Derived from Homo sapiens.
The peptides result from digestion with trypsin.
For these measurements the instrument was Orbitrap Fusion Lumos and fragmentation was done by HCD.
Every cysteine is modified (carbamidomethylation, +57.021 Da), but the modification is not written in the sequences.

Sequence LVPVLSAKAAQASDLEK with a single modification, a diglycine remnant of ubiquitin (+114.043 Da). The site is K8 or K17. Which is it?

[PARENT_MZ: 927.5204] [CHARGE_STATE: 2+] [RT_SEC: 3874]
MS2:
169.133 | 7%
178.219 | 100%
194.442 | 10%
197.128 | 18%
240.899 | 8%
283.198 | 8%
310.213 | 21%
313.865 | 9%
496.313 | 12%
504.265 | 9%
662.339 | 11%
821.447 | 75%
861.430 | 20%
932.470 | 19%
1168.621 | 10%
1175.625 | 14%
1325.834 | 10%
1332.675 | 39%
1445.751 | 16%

The residue carrying it is K8: LVPVLSAK(gg)AAQASDLEK. The fragment evidence, y6 at 662.339, y8 at 861.430 and y9 at 932.470, agrees with K8 but not with K17.

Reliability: 99%
Peak annotations:
mz,ion
169.133,internal-VP-28
197.128,internal-VP
310.213,b3
504.265,y4
662.339,y6
821.447,y15^2
861.430,y8
932.470,y9
1332.675,y12
1445.751,y13